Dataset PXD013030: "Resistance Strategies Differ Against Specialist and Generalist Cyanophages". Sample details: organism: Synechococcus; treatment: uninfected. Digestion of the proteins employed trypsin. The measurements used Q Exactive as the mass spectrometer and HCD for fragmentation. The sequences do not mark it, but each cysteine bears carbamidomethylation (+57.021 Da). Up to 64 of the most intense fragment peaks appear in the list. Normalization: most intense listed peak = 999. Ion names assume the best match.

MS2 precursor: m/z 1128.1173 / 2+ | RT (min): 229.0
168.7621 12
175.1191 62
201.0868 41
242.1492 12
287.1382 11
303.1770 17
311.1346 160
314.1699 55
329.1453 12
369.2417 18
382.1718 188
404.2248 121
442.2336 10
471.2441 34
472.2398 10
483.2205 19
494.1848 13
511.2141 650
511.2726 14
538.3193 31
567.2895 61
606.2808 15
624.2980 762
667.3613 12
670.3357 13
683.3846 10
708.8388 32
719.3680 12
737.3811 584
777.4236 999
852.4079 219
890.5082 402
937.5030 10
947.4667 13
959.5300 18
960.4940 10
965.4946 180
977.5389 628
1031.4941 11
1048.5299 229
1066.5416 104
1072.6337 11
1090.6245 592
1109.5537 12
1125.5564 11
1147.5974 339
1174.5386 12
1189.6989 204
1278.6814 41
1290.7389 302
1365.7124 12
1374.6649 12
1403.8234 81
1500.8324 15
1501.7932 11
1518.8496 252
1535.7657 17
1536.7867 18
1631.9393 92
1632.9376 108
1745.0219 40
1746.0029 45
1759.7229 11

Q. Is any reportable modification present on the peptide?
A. Yes. On the peptide: cyclisation to pyroglutamate on the N-terminus.

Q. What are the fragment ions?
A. 175.1191 y1, 201.0868 int(AE), 303.1770 y2, 311.1346 b3, 314.1699 int(AEL), 329.1453 int(QAE), 382.1718 b4, 404.2248 y3, 471.2441 int(ELID), 483.2205 a5, 494.1848 b5-17, 511.2141 b5, 567.2895 y4, 624.2980 b6, 719.3680 b7-18, 737.3811 b7, 777.4236 y6, 852.4079 b8, 890.5082 y7, 937.5030 a9, 959.5300 y8-18, 965.4946 b9, 977.5389 y8, 1048.5299 b10-18, 1066.5416 b10, 1090.6245 y9, 1147.5974 b11-18, 1189.6989 y10, 1278.6814 b12, 1290.7389 y11, 1365.7124 b13, 1403.8234 y12, 1500.8324 y13-18, 1518.8496 y13, 1631.9393 y14, 1632.9376 y14 13C, 1745.0219 y15

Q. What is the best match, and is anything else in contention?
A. [Gln->pyro-Glu]-QAQAELIDLTVLSLPLYTQR
Conf.: 99%
Competing matches: nothing close

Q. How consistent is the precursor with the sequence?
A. The m/z calculates to 1128.1177, so the error is -0.4 ppm.

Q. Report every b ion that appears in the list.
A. b3, b4, b5, b6, b7, b8, b9, b10, b12 and b13.